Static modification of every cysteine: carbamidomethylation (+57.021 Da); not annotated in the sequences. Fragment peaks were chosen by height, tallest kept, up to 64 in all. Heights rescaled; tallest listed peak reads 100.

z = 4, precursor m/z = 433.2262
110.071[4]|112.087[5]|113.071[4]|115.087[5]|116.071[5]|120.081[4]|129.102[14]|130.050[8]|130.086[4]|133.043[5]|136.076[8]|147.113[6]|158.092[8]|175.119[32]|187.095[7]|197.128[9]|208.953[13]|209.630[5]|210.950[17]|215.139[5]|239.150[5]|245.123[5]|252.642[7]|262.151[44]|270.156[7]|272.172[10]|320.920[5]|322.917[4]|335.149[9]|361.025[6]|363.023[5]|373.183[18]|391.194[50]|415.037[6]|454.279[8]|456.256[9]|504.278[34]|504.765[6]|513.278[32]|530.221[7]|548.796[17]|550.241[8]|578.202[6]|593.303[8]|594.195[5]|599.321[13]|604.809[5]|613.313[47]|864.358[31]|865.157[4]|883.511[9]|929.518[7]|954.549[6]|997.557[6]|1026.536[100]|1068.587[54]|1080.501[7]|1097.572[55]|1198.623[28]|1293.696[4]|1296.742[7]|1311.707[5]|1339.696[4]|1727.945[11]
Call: VRQLERENAELESR as its M+1 isotope (confidence 50%)
Observed mass: 1728.876 Da (M+1 peak)
Fragment matches: imm. R-NH3 (112.09) | b2-NH3++ (120.08) | y1-NH3+ (158.09) | y1+ (175.12) | y3-H2O++ (187.10) | b2-NH3+ (239.15) | y2-NH3+ (245.12) | y4++ (252.64) | y2+ (262.15) | y3-H2O+ (373.18) | y3+ (391.19) | b7++ (456.26) | y4+ (504.28) | b8-NH3++ (504.77) | b8++ (513.28) | b9++ (548.80) | b10-NH3++ (604.81) | b10++ (613.31)

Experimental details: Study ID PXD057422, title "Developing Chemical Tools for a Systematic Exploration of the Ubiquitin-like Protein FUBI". Sample from Homo sapiens. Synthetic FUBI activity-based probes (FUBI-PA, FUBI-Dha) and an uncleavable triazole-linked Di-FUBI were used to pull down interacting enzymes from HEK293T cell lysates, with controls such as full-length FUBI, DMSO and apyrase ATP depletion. Proteins were proteolysed with trypsin. The instrument in this experiment was Orbitrap Exploris 480. Note that fragments of known charge are reported as if singly charged.